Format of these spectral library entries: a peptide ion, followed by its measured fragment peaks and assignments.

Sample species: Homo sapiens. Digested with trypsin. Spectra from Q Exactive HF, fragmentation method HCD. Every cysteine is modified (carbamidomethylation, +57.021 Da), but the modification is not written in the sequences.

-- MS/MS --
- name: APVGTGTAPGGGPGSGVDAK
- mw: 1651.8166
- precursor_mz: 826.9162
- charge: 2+
129.1022 287 = y1-H2O
141.1022 294 = a2
147.1125 119 = y1
169.0970 429 = b2
216.1342 98
217.1752 131
218.1496 211 = y2
244.1649 202
256.1277 84
260.0869 241
268.1654 103 = b3
285.1191 132
303.1304 165
313.1126 116
331.1240 98
333.1757 98 = y3
370.1714 90
566.2915 164 = b7-H2O
584.2994 86 = b7
586.2797 110
616.3301 183
637.3306 170 = b8-H2O
655.3396 156 = b8
730.3677 96 = y8
781.3417 127
782.3578 92
791.3935 99 = y19++
809.3992 100
817.9147 130 = precursor-H2O++
818.3984 90 = precursor-NH3++
894.4404 85
991.8126 175
998.4880 999 = y12
1069.5243 191 = y13
1156.5701 104
1157.5862 184
1170.5635 89 = y14
1194.5748 94
1227.5995 160 = y15
1385.6519 93 = y17
Posterior probability: 99%

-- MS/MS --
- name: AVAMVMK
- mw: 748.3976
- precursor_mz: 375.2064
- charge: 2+
102.0553 122
104.0531 112 = imm. M
110.0714 126
120.0809 363
129.1024 511 = y1-H2O
130.0864 299 = y1-NH3
136.0757 532
141.0659 153
143.1179 999 = a2
144.0808 83
147.1127 631 = y1
158.0921 94
159.0769 200
171.1129 268 = b2
171.1490 226
173.1285 307
175.0912 91
175.1189 358
187.0712 143
193.0966 102
201.1234 126
203.0849 258
203.1190 82
217.1341 79
221.1284 305
260.1964 224
278.1531 344 = y2
288.2025 198
302.1528 286 = internal VAM
377.2216 156 = y3
391.2342 158
392.2370 218
417.2451 146
503.2818 109
508.2618 87 = y4
531.3257 106
548.3117 89
552.3010 141
579.2990 462 = y5
651.3713 108
Posterior probability: 99%